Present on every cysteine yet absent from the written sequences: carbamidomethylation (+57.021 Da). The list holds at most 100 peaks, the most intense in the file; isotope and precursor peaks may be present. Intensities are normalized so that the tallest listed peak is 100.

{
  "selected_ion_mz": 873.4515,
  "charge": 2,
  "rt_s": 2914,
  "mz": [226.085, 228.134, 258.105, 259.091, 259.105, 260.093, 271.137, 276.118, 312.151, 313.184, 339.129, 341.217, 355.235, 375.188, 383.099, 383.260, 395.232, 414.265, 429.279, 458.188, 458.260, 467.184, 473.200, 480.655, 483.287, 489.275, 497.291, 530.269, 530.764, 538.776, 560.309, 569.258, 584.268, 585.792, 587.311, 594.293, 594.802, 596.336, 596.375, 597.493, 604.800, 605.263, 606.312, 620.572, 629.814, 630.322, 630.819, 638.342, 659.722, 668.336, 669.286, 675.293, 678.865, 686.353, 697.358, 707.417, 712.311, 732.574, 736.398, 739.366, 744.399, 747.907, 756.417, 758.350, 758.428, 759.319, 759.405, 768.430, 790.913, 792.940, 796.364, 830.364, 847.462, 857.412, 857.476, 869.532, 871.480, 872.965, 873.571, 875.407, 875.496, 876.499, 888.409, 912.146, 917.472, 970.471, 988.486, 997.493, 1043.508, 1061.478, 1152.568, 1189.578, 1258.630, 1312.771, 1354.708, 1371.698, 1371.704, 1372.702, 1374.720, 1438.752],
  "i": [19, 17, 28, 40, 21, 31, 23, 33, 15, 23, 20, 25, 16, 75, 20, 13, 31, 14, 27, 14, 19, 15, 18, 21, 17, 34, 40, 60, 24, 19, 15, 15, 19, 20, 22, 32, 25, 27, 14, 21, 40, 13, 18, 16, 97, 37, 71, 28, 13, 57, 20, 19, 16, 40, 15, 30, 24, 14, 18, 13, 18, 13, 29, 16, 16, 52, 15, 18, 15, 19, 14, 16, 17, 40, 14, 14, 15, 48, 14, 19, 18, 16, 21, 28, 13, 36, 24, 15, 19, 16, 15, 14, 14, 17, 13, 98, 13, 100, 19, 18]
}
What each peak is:
mz,ion
276.118,y2+ +QE
375.188,y3+ +V
871.480,y8+
675.293,b8+
875.407,b10+ +TV
988.486,b11+ +L
1258.630,b14+ +AQA
1371.704,b15+ +I
258.105,y2-H2O+
259.091,y2-NH3+
226.085,b3-H2O+
857.412,b10-H2O+
970.471,b11-H2O+
1354.708,b15-NH3+
Putative IDs:
1. AGDGTTTATVLAQAIVQE (75%)

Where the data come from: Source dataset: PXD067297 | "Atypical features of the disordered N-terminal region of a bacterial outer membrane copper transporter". The sample is from Caulobacter vibrioides NA1000. Sample conditions: strain: NA1000; medium: PYE. The enzyme used for digestion was trypsin. Instrument used: timsTOF Pro.